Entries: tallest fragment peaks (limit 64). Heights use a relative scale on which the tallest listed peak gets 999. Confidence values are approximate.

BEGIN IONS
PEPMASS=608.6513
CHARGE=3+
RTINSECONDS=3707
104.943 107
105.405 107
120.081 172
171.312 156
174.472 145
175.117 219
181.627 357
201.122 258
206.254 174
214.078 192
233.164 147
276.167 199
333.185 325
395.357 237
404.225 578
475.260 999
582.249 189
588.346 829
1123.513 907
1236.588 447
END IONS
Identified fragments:
y(1)	175.117
y(2)	276.167
y(3)	333.185
y(4)	404.225
y(5)	475.260
y(6)	588.346
b(10)	1123.513
b(11)	1236.588
a(2)	201.122
immonium F	120.081
Best match: DLVNHPNFDAIIAAGTR - strong, 90%
Molecular formula: C80H126N24O25
Precursor mass error: -0.3 ppm
Intensity explained: 73%
Bonds covered: 7 of 16
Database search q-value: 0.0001
Neutral mass: 1822.932 Da

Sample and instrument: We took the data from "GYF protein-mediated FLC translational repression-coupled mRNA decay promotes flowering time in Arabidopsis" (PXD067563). The sample comes from Arabidopsis thaliana. The sample: material: seedlings; time: 1 week old; genotype: wild type; treatment: GFP-Trap pull-down; extract: GFP-Trap immunoprecipitate, on-bead digest. Digest: trypsin. Run on Orbitrap Eclipse, fragmented with HCD.